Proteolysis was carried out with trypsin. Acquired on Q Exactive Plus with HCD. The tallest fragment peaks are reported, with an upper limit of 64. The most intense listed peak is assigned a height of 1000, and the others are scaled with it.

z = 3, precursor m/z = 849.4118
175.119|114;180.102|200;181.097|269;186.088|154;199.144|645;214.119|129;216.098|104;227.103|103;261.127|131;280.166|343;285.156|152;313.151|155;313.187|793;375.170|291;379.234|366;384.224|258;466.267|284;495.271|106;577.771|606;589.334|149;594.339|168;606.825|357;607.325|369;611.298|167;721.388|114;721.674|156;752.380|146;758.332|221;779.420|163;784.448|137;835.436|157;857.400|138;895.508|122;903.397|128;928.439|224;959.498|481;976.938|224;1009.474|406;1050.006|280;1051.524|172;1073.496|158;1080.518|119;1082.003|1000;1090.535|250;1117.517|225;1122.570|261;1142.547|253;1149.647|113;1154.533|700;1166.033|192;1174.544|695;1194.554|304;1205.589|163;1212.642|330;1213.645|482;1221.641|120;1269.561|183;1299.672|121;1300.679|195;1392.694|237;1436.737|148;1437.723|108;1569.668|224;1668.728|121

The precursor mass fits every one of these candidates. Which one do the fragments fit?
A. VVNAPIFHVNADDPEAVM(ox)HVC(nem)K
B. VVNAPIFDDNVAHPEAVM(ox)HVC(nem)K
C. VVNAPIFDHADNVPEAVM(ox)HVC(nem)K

A
Count of matched b and y ions: 19 for A, 16 for B and 16 for C.

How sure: near certain
Fragment annotation:
ion	m/z
y2	375.17
y4	611.30
y5	758.33
y6	857.40
y7	928.44
y9	1154.53
y9++	577.77
y10	1269.56
y13	1569.67
y14	1668.73
y15++	903.40
y16++	976.94
y18++	1082.00
y19++	1117.52
y20++	1174.54
b2	199.14
b3	313.19
b4	384.22
b13	1392.69
y9-CH4SO	1090.54
y18-CH4SO++	1050.01
y18-NH3++	1073.50
y20-CH4SO++	1142.55
y20-NH3++	1166.03
internal-NA	186.09
internal-VN	214.12
internal-PE	227.10
internal-VNA	285.16
internal-PIFH	495.27
internal-PIFHV	594.34